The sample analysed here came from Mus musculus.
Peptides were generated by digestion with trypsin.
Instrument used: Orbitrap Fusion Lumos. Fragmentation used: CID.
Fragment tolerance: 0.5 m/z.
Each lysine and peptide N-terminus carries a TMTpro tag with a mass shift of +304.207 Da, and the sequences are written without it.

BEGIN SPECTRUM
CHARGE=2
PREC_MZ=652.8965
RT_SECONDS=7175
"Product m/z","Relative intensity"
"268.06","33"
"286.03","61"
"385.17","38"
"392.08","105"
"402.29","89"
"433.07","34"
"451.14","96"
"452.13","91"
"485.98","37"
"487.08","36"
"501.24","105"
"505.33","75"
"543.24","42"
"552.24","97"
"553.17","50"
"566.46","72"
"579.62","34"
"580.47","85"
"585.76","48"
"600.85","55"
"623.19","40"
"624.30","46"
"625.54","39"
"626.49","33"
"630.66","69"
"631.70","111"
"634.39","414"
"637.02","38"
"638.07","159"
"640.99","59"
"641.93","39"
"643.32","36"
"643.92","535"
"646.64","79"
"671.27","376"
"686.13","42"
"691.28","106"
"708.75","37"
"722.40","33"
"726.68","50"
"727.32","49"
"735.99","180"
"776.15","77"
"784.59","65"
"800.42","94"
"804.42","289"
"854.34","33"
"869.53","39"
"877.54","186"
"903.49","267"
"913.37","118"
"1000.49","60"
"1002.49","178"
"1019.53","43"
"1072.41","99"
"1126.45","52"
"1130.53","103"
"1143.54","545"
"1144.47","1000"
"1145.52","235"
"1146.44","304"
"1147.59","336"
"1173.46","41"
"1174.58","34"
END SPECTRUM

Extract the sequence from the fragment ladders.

A precursor at m/z 652.8965 with charge 2+ means a neutral mass of 1303.778 Da.

In the y series, reading runs from the C-terminus and begins at water plus a proton (19.018):
y ion 402.29: +383.27 = a gap of unknown composition
y ion 501.24: +98.95 = V
y ion 671.27: +170.03 = possibly A + V, or G + L/I
y ion 800.42: +129.15 = E
y ion 913.37: +112.95 = L/I
Subtracting the last y ion from MH+: 391.42 = S with the terminal +304.21

The b ions, taken from the N-terminus, build up from a proton (1.007):
b1 392.08: +391.07 = S with the terminal +304.21
b2 505.33: +113.25 = L/I
b3 634.39: +129.06 = E
b4 691.28: +56.89 = G
b5 804.42: +113.14 = L/I
b6 903.49: +99.07 = V
b7 1002.49: +99.00 = V
b8 1130.53: +128.04 = Q
How far from the last b ion to MH+ minus water? 156.25 = R

The match is the peptide SLEGIVVQR. Its calculated mass is 1303.778 Da. The masses do not tell L from I, so that choice is not read from the ladders.

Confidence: 99%
Assignments:
y3: 402.29
y4: 501.24
y6: 671.27
y7: 800.42
y8: 913.37
b1: 392.08
b2: 505.33
b3: 634.39
b4: 691.28
b5: 804.42
b6: 903.49
b7: 1002.49
b8: 1130.53
y2-17: 286.03
y3-17: 385.17
parent-18(2+): 643.92